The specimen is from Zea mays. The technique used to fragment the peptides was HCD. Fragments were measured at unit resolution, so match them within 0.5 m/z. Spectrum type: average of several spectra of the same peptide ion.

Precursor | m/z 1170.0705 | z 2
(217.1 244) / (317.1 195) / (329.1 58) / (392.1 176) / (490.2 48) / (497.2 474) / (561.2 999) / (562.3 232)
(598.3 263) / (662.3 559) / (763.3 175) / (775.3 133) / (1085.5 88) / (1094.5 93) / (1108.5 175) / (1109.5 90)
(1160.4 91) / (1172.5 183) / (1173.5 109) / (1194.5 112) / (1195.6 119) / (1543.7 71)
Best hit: GSFLPFFEELSM[Oxidation]YITPM[Oxidation]LGK, probability 0.90
Elemental formula: C110H163N21O31S2
Calculated mass: 2338.1265 Da
Matched intensity: 59%
Bond coverage: 7 of 19
Residues whose order the peaks leave open: G1-F7, E8-L10, M12-Y13, P16-M17, L18-K20
Fragment annotation: 317.1 [y3], 561.2 [y5], 562.3 [y5+i], 662.3 [y6], 763.3 [y13-H2O²⁺], 775.3 [y7], 1085.5 [y9], 1172.5 [y10], 1173.5 [y10+i], 1543.7 [y13]